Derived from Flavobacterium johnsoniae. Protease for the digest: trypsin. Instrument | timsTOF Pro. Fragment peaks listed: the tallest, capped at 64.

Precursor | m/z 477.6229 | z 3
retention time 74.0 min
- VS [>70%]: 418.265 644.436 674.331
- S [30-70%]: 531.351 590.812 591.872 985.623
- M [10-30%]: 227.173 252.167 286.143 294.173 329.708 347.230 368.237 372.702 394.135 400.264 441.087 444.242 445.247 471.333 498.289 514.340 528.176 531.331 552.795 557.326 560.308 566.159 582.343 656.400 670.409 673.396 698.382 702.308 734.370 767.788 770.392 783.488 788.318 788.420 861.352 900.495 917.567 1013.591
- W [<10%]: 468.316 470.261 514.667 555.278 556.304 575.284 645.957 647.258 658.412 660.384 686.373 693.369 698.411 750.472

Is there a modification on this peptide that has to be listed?
Negative.

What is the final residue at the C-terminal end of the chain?
Lysine, written K.

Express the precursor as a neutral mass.
First m/z − 1.00728, then × 3: 1429.847 Da.

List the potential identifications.
* TESKLDLILASLK: 99%

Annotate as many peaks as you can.
347.230: y3 +SLK | 418.265: y4 +A | 531.351: y5 +L | 644.436: y6 +I | 985.623: y9 +LDL | 674.331: b6 | 900.495: b8 +LI | 1013.591: b9 +L | 591.872: y11-H2O 2+ | 656.400: y12-H2O 2+ | 770.392: b7-NH3 | 498.289: b9-H2O 2+ | 444.242: internal-SKLD

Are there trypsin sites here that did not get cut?
After K4; 1 in total.

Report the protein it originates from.
Mechanosensitive ion channel protein MscS (BKM63_11355, A0A1J7CRE8), residues 86 to 98.

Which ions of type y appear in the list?
y3, y4, y5, y6 and y9.

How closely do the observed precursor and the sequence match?
The calculated m/z equals 477.6203; accordingly, the error equals +5.4 ppm.